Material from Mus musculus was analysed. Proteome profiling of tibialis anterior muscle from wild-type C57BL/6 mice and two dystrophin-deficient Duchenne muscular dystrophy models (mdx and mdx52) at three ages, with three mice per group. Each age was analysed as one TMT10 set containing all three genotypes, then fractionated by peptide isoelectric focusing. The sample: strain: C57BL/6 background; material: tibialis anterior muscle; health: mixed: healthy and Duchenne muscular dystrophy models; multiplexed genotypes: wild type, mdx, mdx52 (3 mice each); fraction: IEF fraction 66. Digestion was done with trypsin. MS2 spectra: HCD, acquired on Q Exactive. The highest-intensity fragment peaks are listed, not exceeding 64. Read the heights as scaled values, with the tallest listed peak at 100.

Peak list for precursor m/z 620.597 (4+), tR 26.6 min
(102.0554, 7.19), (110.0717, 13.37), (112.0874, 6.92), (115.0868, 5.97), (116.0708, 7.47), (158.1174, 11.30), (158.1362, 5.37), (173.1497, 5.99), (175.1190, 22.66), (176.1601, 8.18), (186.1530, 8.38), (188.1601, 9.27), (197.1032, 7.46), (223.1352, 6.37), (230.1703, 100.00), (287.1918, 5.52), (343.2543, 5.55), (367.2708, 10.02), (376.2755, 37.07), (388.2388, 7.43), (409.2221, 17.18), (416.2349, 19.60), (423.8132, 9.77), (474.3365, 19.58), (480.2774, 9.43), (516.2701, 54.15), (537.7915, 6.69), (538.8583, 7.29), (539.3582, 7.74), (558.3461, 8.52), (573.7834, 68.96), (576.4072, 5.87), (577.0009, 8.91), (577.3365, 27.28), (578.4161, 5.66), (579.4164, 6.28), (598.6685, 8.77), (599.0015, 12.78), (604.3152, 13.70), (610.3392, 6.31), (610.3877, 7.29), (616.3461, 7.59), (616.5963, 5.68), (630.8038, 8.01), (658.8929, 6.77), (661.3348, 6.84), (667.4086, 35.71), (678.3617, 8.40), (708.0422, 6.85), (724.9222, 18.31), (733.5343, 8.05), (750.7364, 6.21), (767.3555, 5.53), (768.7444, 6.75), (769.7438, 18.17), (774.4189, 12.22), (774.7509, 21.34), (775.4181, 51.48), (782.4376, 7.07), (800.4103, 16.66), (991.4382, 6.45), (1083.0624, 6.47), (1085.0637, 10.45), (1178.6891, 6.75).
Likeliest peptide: (tmt)-GETSGRVDDNE(me)ETIK(tmt)K(tmt)
Match confidence: more likely than not
Runners-up: (tmt)-GETSGRVDDNEE(me)TIK(tmt)K(tmt) (less likely)
Positional isomers that this scan does not fully resolve.
From protein: Adenylate kinase isoenzyme 1 (Ak1, Q9R0Y5) | Position in protein: 133-148 | Precursor neutral mass: 2478.359 Da
Marked peaks (top candidate): 230.17: whole tag; 573.78: b9^2; 516.27: b8^2; 376.28: y1; 667.41: y7^2; 416.23: b2; 474.34: y4^2; 724.92: y8^2; 409.22: b6^2; 800.41: b6-17; 604.32: b4; 367.27: y2^2; 423.81: y3^2; 733.53: y2; 630.80: b10^2; 539.36: y5^2+i; 388.24: a2; 610.39: y6^2; 538.86: y5^2; 102.06: imm E; 782.44: y9^2; 112.09: imm R-17; 661.33: b5; 658.89: y7-17^2; 287.19: b1